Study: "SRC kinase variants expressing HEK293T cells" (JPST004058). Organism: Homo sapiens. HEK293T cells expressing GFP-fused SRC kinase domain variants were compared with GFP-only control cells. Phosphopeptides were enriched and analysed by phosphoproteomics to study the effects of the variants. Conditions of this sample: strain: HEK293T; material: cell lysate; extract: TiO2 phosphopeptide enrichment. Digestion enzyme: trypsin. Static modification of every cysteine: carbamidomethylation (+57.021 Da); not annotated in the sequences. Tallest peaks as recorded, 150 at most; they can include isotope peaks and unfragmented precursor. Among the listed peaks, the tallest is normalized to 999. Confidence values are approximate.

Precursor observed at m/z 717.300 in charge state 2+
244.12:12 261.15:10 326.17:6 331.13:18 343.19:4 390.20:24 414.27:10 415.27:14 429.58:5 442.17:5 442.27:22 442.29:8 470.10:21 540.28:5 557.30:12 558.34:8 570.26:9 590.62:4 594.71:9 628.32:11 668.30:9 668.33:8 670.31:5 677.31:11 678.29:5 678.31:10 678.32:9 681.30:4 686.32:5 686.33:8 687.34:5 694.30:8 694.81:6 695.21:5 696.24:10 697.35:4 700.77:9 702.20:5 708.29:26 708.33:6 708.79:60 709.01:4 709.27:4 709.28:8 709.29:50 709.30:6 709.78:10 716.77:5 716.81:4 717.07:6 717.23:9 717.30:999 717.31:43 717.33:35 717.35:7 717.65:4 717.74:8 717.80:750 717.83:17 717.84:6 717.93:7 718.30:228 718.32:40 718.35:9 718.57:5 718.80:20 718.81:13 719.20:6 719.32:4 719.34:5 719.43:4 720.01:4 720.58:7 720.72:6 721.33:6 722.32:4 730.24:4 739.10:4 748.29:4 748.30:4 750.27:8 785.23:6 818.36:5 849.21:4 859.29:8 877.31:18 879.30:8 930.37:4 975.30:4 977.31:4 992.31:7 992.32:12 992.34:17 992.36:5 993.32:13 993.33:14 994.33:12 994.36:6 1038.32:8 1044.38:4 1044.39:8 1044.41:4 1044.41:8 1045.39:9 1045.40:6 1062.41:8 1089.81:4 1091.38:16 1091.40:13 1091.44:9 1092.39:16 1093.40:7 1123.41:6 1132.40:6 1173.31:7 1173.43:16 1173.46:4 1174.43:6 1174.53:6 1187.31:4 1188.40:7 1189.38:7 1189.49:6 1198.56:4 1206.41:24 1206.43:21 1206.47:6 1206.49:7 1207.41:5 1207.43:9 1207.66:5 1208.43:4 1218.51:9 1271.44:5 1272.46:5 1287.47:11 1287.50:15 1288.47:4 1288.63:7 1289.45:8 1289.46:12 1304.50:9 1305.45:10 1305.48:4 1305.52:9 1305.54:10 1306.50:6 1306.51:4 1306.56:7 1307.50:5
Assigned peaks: precursor^2 at 717.30, precursor-NH3^2 at 708.79, precursor-H2O^2 at 708.29, y3 at 390.20, y9 at 1206.41, b4 at 442.27, y6 at 877.31, y8+i at 1092.39, b9 at 1173.43, y8 at 1091.40, y7+i at 993.32, y7 at 992.32, y2-NH3 at 244.12, b5 at 557.30, y7+2i at 994.33, b10 at 1287.47, y2 at 261.15, precursor-H3PO4^2 at 668.30, y9-H2O^2 at 594.71, b8+i at 1045.39, y6-H2O at 859.29, b6 at 686.33, b6-H2O at 668.33, b8 at 1044.39, y8+2i at 1093.40, y9-H2O at 1188.40, y9-NH3 at 1189.38, b3-NH3 at 326.17, b9+i at 1174.43, b6+i at 687.34, y5-H2O at 730.24, b10+i at 1288.47, b3 at 343.19, y10 at 1305.48, y7-NH3 at 975.30
Best match: KVDVDEY[Phospho]DENK
Match confidence: 0.99
Could also be: nothing close
Modified residues: phosphorylation on Y7 | Share of listed intensity explained: 42% | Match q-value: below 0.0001